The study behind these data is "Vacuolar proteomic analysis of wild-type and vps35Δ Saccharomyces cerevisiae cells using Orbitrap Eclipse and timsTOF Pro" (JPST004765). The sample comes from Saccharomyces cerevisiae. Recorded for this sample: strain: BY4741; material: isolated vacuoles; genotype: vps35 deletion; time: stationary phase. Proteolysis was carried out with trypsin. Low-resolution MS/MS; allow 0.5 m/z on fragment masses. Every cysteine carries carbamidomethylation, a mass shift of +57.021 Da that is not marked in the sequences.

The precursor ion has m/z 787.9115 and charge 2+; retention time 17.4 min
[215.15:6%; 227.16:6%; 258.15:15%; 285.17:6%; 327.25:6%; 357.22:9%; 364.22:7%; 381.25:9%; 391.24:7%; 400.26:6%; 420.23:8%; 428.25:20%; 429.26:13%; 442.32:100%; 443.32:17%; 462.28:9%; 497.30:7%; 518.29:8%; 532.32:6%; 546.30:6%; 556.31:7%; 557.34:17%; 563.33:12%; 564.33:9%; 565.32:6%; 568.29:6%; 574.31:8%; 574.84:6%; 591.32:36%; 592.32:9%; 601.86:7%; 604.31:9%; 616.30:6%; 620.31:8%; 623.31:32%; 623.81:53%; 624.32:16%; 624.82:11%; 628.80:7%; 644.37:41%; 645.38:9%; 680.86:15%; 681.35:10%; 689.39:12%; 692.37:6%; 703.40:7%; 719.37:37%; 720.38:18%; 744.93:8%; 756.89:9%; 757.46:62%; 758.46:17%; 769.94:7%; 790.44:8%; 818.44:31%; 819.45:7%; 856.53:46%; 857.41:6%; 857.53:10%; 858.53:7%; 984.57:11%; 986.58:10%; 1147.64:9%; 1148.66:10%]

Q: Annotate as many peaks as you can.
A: 442.32 = y4, 757.46 = y7, 856.53 = y8, 644.37 = y6, 719.37 = b7, 591.32 = b6, 818.44 = b8, 428.25 = b5, 720.38 = b7 M+1, 557.34 = y5, 443.32 = y4 M+1, 758.46 = y7 M+1, 563.33 = a6, 984.57 = y9, 645.38 = y6 M+1, 357.22 = b4, 592.32 = b6 M+1, 1147.64 = y10, 790.44 = a8, 819.45 = b8 M+1, 327.25 = y3-H2O, 857.41 = y8 M+1, 400.26 = a5

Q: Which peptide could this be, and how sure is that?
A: AVGEAYQVLSDPGLR 99%

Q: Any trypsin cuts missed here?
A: No.